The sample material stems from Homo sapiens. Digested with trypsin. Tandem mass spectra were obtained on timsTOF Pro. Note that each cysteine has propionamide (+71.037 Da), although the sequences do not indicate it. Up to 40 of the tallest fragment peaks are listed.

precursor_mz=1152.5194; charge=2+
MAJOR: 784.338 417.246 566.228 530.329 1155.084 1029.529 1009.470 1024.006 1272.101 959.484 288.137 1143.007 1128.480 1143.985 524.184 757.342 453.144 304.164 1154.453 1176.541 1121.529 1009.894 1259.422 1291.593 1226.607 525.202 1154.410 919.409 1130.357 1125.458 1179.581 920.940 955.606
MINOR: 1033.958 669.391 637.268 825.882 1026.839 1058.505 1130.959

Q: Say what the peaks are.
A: {"b2": 288.14, "y2": 304.16, "y3": 417.25, "internal CYD": 453.14, "internal CYDA": 524.18, "y4": 530.33, "b4": 566.23, "b5": 637.27, "b6": 784.34, "y14-NH3^2+": 825.88, "y9": 1029.53, "b9": 1128.48, "precursor-NH3^2+": 1143.99, "y11-CH4SO": 1226.61}

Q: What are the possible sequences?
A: LCYDAFTENM(ox)AGENQLLER
Confidence: 0.99
Other contenders: none